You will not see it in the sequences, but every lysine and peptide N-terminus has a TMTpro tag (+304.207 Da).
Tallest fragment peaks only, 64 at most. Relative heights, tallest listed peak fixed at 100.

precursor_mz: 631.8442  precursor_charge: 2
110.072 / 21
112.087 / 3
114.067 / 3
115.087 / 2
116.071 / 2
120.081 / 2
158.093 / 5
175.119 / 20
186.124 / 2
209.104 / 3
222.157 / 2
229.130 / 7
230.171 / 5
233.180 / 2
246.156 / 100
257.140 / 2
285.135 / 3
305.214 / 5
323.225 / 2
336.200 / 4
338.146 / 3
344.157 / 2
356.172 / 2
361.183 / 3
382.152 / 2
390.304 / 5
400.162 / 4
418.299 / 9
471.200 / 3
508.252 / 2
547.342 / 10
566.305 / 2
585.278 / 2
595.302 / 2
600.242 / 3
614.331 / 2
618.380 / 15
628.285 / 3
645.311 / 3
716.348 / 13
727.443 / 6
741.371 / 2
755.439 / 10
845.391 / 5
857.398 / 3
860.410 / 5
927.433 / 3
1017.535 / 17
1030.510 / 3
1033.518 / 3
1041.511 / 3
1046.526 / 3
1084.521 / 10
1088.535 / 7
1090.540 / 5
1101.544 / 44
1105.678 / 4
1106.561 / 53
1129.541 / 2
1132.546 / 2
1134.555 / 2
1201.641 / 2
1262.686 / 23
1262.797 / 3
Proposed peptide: IEAHFDAR, secure
PTMs: only the fixed ones
Calculated mass: 1261.6740 Da
Precursor mass error: -0.1 ppm
Explained intensity: 62%
Bond coverage: 7 of 7
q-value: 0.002
Protein match: Titin (TTN, Q8WZ42)
Residues: 225-232
Observed mass: 1261.674 Da
Matched peaks: {"110.07": "imm H", "112.09": "imm R-NH3", "120.08": "imm F", "158.09": "y1-NH3+", "175.12": "y1+", "209.10": "int. AH", "229.13": "y2-NH3+", "246.16": "y2+", "257.14": "int. HF-CO", "285.14": "int. HF", "305.21": "cleaved tag", "338.15": "int. EAH", "344.16": "y3-NH3+", "356.17": "int. AHF", "361.18": "y3+", "390.30": "a1+", "400.16": "int. HFD", "418.30": "b1+", "471.20": "int. AHFD", "508.25": "y4+", "547.34": "b2+", "618.38": "b3+", "628.29": "y5-NH3+", "645.31": "y5+", "716.35": "y6+", "727.44": "a4+", "755.44": "b4+", "845.39": "y7+", "1017.54": "b6+", "1262.69": "p+"}

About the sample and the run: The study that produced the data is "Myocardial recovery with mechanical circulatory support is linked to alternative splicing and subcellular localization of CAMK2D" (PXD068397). Species of origin: Homo sapiens. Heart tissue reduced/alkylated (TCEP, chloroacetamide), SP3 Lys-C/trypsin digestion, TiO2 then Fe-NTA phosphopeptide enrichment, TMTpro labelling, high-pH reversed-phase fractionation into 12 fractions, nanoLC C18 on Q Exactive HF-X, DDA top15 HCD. Digested with trypsin. The instrument was Q Exactive HF-X. Peaks come from MaxQuant's processed lists, in which most multiply charged fragments are given as 1+.